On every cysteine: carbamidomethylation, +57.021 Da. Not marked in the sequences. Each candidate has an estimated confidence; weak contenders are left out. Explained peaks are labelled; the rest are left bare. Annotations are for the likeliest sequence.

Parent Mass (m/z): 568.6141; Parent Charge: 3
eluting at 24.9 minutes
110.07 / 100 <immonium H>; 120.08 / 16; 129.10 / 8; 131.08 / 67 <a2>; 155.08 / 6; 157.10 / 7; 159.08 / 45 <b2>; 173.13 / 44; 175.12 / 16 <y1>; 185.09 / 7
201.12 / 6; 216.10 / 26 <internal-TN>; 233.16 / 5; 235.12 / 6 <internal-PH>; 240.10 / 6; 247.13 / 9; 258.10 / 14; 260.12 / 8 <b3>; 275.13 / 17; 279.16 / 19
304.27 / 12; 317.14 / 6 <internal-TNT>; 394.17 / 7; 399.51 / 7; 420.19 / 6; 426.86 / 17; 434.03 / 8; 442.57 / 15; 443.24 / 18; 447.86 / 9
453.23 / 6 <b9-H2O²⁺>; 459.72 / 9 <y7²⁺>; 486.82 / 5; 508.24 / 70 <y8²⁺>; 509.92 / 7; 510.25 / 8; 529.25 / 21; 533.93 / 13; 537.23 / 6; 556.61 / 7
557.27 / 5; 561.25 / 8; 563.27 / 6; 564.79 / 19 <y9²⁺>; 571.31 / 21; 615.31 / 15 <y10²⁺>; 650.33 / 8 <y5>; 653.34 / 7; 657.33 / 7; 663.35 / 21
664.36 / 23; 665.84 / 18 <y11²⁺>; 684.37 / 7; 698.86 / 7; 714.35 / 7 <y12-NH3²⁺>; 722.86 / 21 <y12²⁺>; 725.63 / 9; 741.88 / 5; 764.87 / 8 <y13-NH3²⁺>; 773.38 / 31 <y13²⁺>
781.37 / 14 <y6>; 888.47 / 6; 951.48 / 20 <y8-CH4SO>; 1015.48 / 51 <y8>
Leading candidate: SATNTTLPHMLM[Oxidation]SQR
Estimated confidence: 95%
Modifications: oxidation on M12
Elemental formula: C69H118N22O24S2
Share of listed intensity explained: 55%
Source protein: Transcriptional repressor p66-beta (GATAD2B, Q8WXI9)
Taxon: Homo sapiens
Order not fixed by the main ion series: S1-A2, L11-Q14

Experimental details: This one is from Homo sapiens. The sample: strain: U2OS; material: cells; method: Q Exactive HF; fraction: F6. The protease here was trypsin. These are HCD spectra.